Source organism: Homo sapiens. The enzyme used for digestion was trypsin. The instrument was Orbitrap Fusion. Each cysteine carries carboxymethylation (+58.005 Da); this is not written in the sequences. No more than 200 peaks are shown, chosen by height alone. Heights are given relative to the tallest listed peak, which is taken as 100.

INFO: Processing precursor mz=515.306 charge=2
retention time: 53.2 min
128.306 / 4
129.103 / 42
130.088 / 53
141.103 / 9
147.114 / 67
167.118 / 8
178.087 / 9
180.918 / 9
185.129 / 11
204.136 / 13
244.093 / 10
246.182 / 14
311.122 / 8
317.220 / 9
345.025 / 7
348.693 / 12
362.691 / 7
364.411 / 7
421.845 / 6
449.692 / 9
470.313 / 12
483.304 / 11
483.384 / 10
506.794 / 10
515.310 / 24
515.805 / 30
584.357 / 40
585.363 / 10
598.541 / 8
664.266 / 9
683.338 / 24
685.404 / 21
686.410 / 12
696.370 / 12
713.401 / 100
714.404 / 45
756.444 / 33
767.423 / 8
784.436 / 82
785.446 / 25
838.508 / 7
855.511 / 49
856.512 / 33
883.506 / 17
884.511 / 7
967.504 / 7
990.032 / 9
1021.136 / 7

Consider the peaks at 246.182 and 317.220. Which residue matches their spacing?
With a residue mass of 71.037, alanine (A) matches the gap of 71.038.

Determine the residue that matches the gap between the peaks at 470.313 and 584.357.
For a gap of 114.044, the match is asparagine (N), with residue mass 114.043.

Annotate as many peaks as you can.
y1 +K 147.114
y2 +V 246.182
y3 +A 317.220
b4 470.313
b5 +N 584.357
b6 +E 713.401
b7 +A 784.436
b8 +V 883.506
y1-H2O 129.103
y1-NH3 130.088
b6-NH3 696.370
b6-NH3^2+ 348.693
a6 685.404
a7 756.444
a8 855.511
parent-NH3^2+ 506.794
parent^2+ 515.310
NE internal 244.093
b5 isotope 585.363
a6 isotope 686.410
b6 isotope 714.404
b7 isotope 785.446
a8 isotope 856.512
b8 isotope 884.511

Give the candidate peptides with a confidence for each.
RLTVNEAVK
Assignment confidence: 99%